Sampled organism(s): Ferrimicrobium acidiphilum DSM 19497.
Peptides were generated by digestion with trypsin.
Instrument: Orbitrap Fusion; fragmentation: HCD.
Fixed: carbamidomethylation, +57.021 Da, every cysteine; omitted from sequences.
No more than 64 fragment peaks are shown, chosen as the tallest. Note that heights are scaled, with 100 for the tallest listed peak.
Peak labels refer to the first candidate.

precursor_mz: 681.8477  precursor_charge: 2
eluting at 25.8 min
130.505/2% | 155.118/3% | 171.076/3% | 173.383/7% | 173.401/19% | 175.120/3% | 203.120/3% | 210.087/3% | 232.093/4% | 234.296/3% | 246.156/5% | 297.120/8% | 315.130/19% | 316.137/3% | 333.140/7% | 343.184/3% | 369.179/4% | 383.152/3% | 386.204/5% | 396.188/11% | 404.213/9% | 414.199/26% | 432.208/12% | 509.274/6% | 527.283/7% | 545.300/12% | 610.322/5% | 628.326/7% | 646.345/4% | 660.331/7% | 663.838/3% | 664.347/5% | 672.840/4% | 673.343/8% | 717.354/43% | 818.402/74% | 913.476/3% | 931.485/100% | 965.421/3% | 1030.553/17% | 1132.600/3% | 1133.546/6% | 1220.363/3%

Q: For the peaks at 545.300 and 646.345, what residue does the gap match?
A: Gap: 101.045 | Match: threonine (T) | Residue mass: 101.048

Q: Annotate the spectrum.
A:
| m/z | ion |
|---|---|
| 175.120 | y(1) +R |
| 246.156 | y(2) +A |
| 660.331 | y(6) |
| 717.354 | y(7) +G |
| 931.485 | y(9) +LT |
| 1030.553 | y(10) +V |
| 232.093 | b(3) +SGS |
| 333.140 | b(4) +T |
| 432.208 | b(5) +V |
| 545.300 | b(6) +L |
| 646.345 | b(7) +T |
| 818.402 | b(9) +GD |
| 913.476 | y(9)-H2O |
| 315.130 | b(4)-H2O |
| 414.199 | b(5)-H2O |
| 527.283 | b(6)-H2O |
| 628.326 | b(7)-H2O |
| 404.213 | a(5) |
| 672.840 | precursor-H2O++ |
| 673.343 | precursor-NH3++ |

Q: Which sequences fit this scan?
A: SGSTVLTGDEAVAR (firm, 99%)